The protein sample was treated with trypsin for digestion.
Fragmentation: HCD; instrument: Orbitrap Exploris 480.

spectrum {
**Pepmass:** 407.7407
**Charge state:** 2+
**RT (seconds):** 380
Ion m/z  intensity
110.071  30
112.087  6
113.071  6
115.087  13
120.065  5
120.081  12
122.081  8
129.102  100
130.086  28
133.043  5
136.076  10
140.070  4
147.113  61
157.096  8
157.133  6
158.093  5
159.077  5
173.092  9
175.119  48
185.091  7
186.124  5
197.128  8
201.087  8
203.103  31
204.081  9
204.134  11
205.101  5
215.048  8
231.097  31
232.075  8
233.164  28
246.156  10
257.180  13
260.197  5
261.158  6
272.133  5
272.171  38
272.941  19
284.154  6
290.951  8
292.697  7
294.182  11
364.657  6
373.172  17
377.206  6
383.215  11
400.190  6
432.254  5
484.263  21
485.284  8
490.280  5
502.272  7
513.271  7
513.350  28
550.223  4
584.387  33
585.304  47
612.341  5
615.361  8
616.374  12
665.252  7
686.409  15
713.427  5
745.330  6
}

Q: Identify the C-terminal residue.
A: Arginine (R)

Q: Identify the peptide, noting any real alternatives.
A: TEAPLKR
P(correct): 95%
Other candidates: none close

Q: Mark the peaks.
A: [(175.119, "y1"), (513.350, "y4"), (257.180, "y4++"), (584.387, "y5"), (292.697, "y5++"), (713.427, "y6"), (231.097, "b2"), (158.093, "y1-NH3"), (203.103, "a2"), (112.087, "R-NH3 immonium")]